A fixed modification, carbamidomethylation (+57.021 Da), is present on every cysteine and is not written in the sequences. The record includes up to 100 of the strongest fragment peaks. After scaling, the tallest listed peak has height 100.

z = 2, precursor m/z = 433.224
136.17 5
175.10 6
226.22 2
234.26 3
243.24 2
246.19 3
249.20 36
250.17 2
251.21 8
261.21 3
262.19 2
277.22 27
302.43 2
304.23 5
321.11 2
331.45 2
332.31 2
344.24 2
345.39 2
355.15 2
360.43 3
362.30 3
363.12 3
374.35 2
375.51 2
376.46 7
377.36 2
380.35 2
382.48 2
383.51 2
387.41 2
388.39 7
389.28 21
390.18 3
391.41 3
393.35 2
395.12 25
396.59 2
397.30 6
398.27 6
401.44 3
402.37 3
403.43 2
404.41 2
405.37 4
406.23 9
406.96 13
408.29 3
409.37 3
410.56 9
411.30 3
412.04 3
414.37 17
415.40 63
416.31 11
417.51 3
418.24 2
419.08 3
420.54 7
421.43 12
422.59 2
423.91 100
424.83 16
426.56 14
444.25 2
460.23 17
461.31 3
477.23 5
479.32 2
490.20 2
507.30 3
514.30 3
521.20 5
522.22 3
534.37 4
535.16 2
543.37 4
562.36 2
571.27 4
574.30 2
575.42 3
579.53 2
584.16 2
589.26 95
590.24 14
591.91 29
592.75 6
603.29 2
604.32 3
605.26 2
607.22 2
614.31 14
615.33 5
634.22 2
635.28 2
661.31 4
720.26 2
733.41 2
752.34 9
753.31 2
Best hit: LYEAGANK
Match confidence: near certain
PTMs: none
Molecular formula: C38H60N10O13
Calculated monoisotopic mass: 864.4341 Da
Share of listed intensity explained: 44%
Precursor neutral mass: 864.433 Da
Order not shown by the fragments: G5-A6, N7-K8
Fragment assignments: y2 = 261.21, y4 = 389.28, y5 = 460.23, y6 = 589.26, y7 = 752.34, b2 = 277.22, b3 = 406.23, b4 = 477.23, y6-H2O = 571.27, a2 = 249.20, precursor-H2O^2 = 423.91, imm Y = 136.17, y4 M+1 = 390.18, y5 M+1 = 461.31, y6 M+1 = 590.24, y7 M+1 = 753.31

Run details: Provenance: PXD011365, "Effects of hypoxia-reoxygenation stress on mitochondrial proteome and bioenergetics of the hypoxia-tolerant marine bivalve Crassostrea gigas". This sample is of Magallana gigas origin. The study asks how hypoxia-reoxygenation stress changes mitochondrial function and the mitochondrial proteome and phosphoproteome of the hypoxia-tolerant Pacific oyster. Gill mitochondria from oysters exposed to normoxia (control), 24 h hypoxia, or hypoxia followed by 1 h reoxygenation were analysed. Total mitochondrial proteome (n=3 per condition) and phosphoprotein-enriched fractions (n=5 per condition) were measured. Sample conditions: material: gill mitochondria; extract: phosphoprotein-enriched mitochondrial proteins. Enzymatic digestion was performed using trypsin. Fragments were measured at unit resolution, so match them within 0.5 m/z.